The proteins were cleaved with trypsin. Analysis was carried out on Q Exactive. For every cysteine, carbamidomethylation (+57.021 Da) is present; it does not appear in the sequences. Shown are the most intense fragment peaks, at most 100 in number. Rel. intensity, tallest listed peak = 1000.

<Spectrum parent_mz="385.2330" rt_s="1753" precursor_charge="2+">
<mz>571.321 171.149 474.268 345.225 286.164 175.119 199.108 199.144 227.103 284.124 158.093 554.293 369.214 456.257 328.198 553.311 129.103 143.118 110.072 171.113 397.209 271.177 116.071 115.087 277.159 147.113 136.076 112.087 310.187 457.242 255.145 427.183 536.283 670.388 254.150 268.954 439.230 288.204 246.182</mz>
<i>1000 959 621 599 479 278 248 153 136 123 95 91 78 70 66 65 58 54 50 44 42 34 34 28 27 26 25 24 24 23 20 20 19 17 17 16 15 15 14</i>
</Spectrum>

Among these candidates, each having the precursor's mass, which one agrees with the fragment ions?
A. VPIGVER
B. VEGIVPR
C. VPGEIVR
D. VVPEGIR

D fits best.

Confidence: confident, 99%
Fragment annotation: 112.087: R-NH3 immonium, 143.118: internal-GI-CO, 158.093: y1-NH3, 171.113: internal-GI, 171.149: a2, 175.119: y1, 199.108: internal-PE-CO, 199.144: b2, 227.103: internal-PE, 271.177: y2-NH3, 277.159: y5-H2O 2+, 284.124: internal-PEG, 286.164: y5 2+, 288.204: y2, 328.198: y3-NH3, 345.225: y3, 397.209: internal-PEGI, 456.257: y4-H2O, 457.242: y4-NH3, 474.268: y4, 553.311: y5-H2O, 554.293: y5-NH3, 571.321: y5, 670.388: y6